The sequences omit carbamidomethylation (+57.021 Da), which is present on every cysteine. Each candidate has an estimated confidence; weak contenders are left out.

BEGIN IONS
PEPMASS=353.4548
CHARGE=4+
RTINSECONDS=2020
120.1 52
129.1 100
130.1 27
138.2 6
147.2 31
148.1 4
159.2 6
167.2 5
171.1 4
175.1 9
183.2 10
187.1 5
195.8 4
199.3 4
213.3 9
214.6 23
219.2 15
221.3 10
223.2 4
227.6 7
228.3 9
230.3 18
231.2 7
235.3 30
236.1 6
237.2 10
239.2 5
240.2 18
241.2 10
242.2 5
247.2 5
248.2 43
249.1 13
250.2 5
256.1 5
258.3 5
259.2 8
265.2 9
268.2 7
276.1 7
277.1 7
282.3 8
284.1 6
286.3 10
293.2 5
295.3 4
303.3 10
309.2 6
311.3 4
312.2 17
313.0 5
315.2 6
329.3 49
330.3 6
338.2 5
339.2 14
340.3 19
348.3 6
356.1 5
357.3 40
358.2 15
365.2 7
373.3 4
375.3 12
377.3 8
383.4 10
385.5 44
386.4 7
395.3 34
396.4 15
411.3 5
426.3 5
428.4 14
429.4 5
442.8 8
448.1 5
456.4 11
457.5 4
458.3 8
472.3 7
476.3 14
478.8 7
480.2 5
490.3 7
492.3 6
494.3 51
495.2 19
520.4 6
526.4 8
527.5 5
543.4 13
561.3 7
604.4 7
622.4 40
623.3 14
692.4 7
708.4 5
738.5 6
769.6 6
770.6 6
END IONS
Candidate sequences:
1. VKEVADFKVFTK (prob. 98%)
Mods: none; Elemental formula: C67H107N15O18; Calculated mass: 1409.7919 Da; Precursor mass error: -1.2 ppm; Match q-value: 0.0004; Protein: Filamin-C (FLNC, Q14315); Protein positions: 491-502; Taxon: Homo sapiens; Neutral mass: 1409.790 Da
Annotated peaks:
imm(F) 120.1
y1-18 129.1
y1 147.2
b2 228.3
y2 248.2
a3 329.3
b3-17 340.3
b3 357.3
y3-18 377.3
y6^2+ 385.5
y3 395.3
y7^2+ 442.8
b4 456.4
b4 isotope 457.5
y4 494.3
y4 isotope 495.2
y5-18 604.4
y5 622.4
y5 isotope 623.3
y6 769.6

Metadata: Source organism: Homo sapiens. Sample conditions: material: vastus lateralis muscle; clinical group: healthy, physically active; treatment: daily deuterium oxide (D2O) intake; time: day 8 of D2O intake. Protease: trypsin. Which instrument and fragmentation? Q Exactive HF and HCD. Fragment tolerance: 0.5 m/z.